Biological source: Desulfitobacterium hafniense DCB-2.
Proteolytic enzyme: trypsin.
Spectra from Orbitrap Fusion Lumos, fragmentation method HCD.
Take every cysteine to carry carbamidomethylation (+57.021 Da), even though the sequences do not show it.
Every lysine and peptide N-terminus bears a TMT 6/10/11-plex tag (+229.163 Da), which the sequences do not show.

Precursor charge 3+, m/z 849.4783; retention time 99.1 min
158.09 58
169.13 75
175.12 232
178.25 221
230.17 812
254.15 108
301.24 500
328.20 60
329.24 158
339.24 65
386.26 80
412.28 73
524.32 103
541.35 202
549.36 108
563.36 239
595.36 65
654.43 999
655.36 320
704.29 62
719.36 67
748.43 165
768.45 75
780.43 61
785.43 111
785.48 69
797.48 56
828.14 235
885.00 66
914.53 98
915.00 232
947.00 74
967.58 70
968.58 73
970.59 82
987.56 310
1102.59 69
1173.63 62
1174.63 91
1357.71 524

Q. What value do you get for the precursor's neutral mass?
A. M = (m/z − 1.00728) × 3 = 2545.413 Da.

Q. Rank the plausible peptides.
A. VM[+15.9949]QDLKPSADFADLPVGIR, very strong

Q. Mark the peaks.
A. {"y6": 654.43, "cleaved tag": 230.17, "y13": 1357.71, "a1": 301.24, "b4-CH4SO": 655.36, "y9": 987.56, "precursor-CH4SO(3+)": 828.14, "y1": 175.12, "y5": 541.35, "b1": 329.24, "PVG internal": 254.15, "y5-NH3": 524.32, "y15(2+)": 914.53, "b5-CH4SO": 768.45, "b13(2+)": 947.00, "b2-CH4SO": 412.28, "y10": 1102.59, "b4": 719.36, "b6(2+)": 595.36, "y11": 1173.63, "b10(2+)": 780.43, "y3-NH3": 328.20, "y1-NH3": 158.09}

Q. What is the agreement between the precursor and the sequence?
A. The m/z should be 849.4733 in theory, so the error is +5.9 ppm.

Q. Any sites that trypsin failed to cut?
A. Count: 0.

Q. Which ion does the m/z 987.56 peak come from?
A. The m/z 987.56 peak is y9, meaning the last 9 residues (FADLPVGIR), charge 1+.

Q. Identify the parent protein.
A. Ig domain protein group 2 domain protein (Dhaf_4728, B8FYX1), residues 319 to 337.